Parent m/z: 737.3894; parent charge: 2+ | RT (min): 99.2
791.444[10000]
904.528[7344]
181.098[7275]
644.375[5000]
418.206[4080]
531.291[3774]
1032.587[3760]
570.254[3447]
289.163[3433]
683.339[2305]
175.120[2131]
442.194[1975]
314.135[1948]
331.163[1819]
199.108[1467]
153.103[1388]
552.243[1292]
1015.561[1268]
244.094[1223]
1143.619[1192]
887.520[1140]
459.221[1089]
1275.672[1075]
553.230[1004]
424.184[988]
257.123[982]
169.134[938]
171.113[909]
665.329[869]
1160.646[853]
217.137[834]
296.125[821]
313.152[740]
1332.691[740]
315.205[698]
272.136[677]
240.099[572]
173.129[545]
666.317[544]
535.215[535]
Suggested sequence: [Acetyl]-VGDQQLFLIENR, 55%
Peak assignments:
791.444[10000] [y6+]
904.528[7344] [y7+]
181.098[7275] [b2-H2O+]
644.375[5000] [y5+]
418.206[4080] [y3+]
531.291[3774] [y4+]
1032.587[3760] [y8+]
570.254[3447] [b5+]
289.163[3433] [y2+]
683.339[2305] [b6+]
175.120[2131] [y1+]
442.194[1975] [b4+]
314.135[1948] [b3+]
331.163[1819] [?]
199.108[1467] [b2+]
153.103[1388] [?]
552.243[1292] [b5-H2O+]
1015.561[1268] [y8-NH3+]
244.094[1223] [internal DQ]
1143.619[1192] [y9-NH3+]
887.520[1140] [?]
459.221[1089] [?]
1275.672[1075] [y10+]
553.230[1004] [b5-NH3+]
424.184[988] [b4-H2O+]
257.123[982] [internal QQ]
169.134[938] [?]
171.113[909] [a2+]
665.329[869] [b6-H2O+]
1160.646[853] [y9+]
217.137[834] [?]
296.125[821] [b3-H2O+]
313.152[740] [?]
1332.691[740] [y11+]
315.205[698] [?]
272.136[677] [y2-NH3+]
240.099[572] [?]
173.129[545] [?]
666.317[544] [b6-NH3+]
535.215[535] [?]

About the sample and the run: Sample source (organism): Bombyx mori. Sample details: material: whole animal; time: pupa, day 3 post-pupation; stage: pupa. The digest was prepared with trypsin. For these measurements the instrument was Orbitrap Exploris 480 and fragmentation was done by HCD.